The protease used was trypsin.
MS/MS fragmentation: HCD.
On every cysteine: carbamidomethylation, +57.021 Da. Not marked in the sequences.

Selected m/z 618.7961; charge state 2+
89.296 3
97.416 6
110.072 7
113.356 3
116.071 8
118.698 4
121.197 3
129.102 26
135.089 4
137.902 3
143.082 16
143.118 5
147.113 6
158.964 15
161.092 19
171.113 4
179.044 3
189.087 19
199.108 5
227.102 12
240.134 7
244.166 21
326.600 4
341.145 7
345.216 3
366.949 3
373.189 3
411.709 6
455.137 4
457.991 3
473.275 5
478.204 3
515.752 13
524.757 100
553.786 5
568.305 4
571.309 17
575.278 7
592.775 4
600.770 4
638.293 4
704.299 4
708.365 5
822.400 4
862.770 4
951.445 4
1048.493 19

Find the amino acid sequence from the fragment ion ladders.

From precursor m/z 618.7961 and charge 2+, the neutral mass comes to 1235.578 Da.

y-ion ladder, read starting at the C-terminus, from H2O plus a proton (19.018):
y1 147.113: +128.095 = K
y2 244.166: +97.053 = P
y3 345.216: +101.050 = T
y5 571.309: +226.093 = possibly E + P
y6 708.365: +137.056 = H
y7 822.400: +114.035 = N
y8 951.445: +129.045 = E
y9 1048.493: +97.048 = P
Beyond the last y ion, up to the whole peptide (MH+): 188.09 = possibly S + T

What the steps support is [188.09]PENH[226.093]TPK; they leave the rest open.

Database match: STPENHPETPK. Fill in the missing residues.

ST accounts for the 188.09 gap (calc. 188.080).
PE accounts for the 226.093 gap (calc. 226.095).
Peptide mass: 1235.578 Da (calculated).

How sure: very high
Ions assigned:
- y1 +K, 147.113
- y2 +P, 244.166
- y3 +T, 345.216
- y5 +PE, 571.309
- y6 +H, 708.365
- y7 +N, 822.400
- y7^2, 411.709
- y8 +E, 951.445
- y9 +P, 1048.493
- y9^2, 524.757
- y10^2 +T, 575.278
- b2 +ST, 189.087
- y1-H2O, 129.102
- y9-H2O^2, 515.752
- a2, 161.092
- internal TP-CO, 171.113
- internal TP, 199.108
- internal PE, 227.102
- internal PEN, 341.145
- internal PENH, 478.204
- internal PENHPE, 704.299
- H immonium, 110.072